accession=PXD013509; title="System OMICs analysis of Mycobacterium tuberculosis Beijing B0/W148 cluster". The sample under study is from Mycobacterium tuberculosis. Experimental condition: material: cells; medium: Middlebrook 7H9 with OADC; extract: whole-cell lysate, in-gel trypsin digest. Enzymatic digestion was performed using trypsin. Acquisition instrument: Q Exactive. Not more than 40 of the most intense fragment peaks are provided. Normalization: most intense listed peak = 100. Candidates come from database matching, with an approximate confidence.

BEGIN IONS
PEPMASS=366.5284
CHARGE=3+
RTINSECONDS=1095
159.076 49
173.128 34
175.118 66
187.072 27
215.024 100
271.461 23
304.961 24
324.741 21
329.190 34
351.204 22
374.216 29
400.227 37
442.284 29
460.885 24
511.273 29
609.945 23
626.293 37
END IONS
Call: TGSLLDHAQR (99%)
Elemental formula: C45H76N16O16
Theoretical neutral mass: 1096.5625 Da
Explained intensity: 34%
Cleavages seen: 5 of 9
Organism: Mycobacterium tuberculosis
Measured neutral mass: 1096.563 Da
Ions assigned: 159.08 is b2 | 175.12 is y1 | 374.22 is y3 | 511.27 is y4 | 626.29 is y5